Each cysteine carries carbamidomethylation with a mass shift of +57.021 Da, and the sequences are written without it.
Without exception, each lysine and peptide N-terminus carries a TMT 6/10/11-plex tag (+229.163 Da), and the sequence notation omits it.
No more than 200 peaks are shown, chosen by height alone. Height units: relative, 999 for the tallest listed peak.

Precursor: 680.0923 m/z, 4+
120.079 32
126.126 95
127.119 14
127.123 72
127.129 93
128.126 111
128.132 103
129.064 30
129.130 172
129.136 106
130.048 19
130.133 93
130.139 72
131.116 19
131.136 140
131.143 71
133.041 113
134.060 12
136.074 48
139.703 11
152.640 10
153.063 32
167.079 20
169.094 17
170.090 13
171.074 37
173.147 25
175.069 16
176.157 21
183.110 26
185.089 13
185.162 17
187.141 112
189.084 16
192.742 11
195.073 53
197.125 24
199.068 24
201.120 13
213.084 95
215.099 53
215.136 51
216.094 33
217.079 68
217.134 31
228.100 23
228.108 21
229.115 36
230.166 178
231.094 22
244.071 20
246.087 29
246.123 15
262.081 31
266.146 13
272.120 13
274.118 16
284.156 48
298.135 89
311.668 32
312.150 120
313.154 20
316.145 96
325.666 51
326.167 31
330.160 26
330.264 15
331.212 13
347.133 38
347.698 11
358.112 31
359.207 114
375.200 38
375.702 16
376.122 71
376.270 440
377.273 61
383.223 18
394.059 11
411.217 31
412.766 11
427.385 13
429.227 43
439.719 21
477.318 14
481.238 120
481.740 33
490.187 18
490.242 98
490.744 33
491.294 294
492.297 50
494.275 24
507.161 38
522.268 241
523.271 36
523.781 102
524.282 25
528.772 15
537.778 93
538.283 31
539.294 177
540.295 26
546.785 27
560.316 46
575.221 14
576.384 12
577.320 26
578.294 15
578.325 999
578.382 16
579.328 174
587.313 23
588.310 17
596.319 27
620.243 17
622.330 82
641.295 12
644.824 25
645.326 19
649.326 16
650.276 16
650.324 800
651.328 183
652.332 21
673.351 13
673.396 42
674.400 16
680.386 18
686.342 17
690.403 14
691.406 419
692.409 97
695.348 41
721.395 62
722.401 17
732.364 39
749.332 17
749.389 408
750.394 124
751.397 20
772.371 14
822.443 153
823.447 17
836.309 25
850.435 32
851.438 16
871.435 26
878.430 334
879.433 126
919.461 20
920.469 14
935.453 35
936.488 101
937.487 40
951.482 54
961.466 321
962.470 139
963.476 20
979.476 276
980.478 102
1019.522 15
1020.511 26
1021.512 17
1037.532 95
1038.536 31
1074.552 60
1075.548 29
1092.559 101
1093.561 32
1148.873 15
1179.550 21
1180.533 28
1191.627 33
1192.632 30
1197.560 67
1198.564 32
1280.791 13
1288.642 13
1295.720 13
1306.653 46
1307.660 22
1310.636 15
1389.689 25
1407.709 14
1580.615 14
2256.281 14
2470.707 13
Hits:
- EYQVETIVDTLCTNMLSDK - 99%
Modified residues: only the fixed ones | Formula: C111[13C]8H195N25[15N]2O40S2 | Precursor error: -11.2 ppm | Share of listed intensity explained: 82% | Bonds covered: 18 of 18 | From protein: Cullin-associated NEDD8-dissociated protein 1 (Cand1, Q6ZQ38) | Position in protein: 81-99 | Taxon: Mus musculus | Order taken from the database: none
Fragment annotation: tag reporter at 126.126, tag reporter at 127.119, tag reporter at 127.123, tag reporter at 127.129, tag reporter at 128.126, tag reporter at 128.132, tag reporter at 129.130, tag reporter at 129.136, tag reporter at 130.133, tag reporter at 130.139, tag reporter at 131.136, tag reporter at 131.143, imm. C(cam) at 133.041, imm. Y at 136.074, internal LS-H2O at 183.110, internal TI-CO at 187.141, internal DT-CO at 189.084, internal TI-H2O at 197.125, internal DT-H2O at 199.068, internal LS at 201.120, internal ET-H2O at 213.084, internal VD at 215.099, internal TI at 215.136, internal TN at 216.094, internal DT at 217.079, internal VE at 229.115, whole tag at 230.166, internal ET at 231.094, internal CT-H2O at 244.071, internal NM at 246.087, internal LC-CO at 246.123, internal CT at 262.081, internal LC at 274.118, internal VDT-H2O at 298.135, internal VET-H2O at 312.150, internal VET-H2O isotope at 313.154, internal VDT at 316.145, internal VET at 330.160, a1+ at 331.212, internal TNM at 347.133, internal CTN-H2O at 358.112, b1+ at 359.207, internal CTN at 376.122, y1+ at 376.270, y1+ isotope at 377.273, internal TIVD at 429.227, internal DTLC at 490.187, y2+ at 491.294, y2+ isotope at 492.297, a2+ at 494.275, internal CTNM at 507.161, b2+ at 522.268, b2+ isotope at 523.271, y3-H2O+ at 560.316, y3+ at 578.325, y3+ isotope at 579.328, a3+ at 622.330, b3+ at 650.324, b3+ isotope at 651.328, b3+ 2nd isotope at 652.332, y4-H2O+ at 673.396, y4-H2O+ isotope at 674.400, y4+ at 691.406, y4+ isotope at 692.409, a4+ at 721.395, a4+ isotope at 722.401, b4-NH3+ at 732.364, b4+ at 749.389, b4+ isotope at 750.394, b4+ 2nd isotope at 751.397, y5+ at 822.443, y5+ isotope at 823.447, a5+ at 850.435, a5+ isotope at 851.438, b5+ at 878.430, b5+ isotope at 879.433, y6-NH3+ at 919.461, y6-NH3+ isotope at 920.469, y6+ at 936.488, y6+ isotope at 937.487, a6+ at 951.482, b6-H2O+ at 961.466, b6-H2O+ isotope at 962.470, b6-H2O+ 2nd isotope at 963.476, b6+ at 979.476, b6+ isotope at 980.478, y7-H2O+ at 1019.522, y7-NH3+ at 1020.511, y7-NH3+ isotope at 1021.512, y7+ at 1037.532, y7+ isotope at 1038.536, b7-H2O+ at 1074.552, b7-H2O+ isotope at 1075.548, b7+ at 1092.559, b7+ isotope at 1093.561, y8-H2O+ at 1179.550, y8-NH3+ at 1180.533, b8+ at 1191.627, b8+ isotope at 1192.632, y8+ at 1197.560, y8+ isotope at 1198.564, b9-H2O+ at 1288.642, b9+ at 1306.653, b9+ isotope at 1307.660, y9+ at 1310.636, b10-H2O+ at 1389.689, b10+ at 1407.709

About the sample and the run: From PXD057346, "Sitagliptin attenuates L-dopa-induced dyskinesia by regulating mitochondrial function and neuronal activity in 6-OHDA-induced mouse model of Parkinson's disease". The material is from Mus musculus. Experimental condition: run type: fraction series; material: striatum; mixed conditions: vehicle + L-dopa and sitagliptin + L-dopa; fraction: fraction 01. Digested with trypsin. Precursors were fragmented using HCD; instrument: Orbitrap Exploris 240.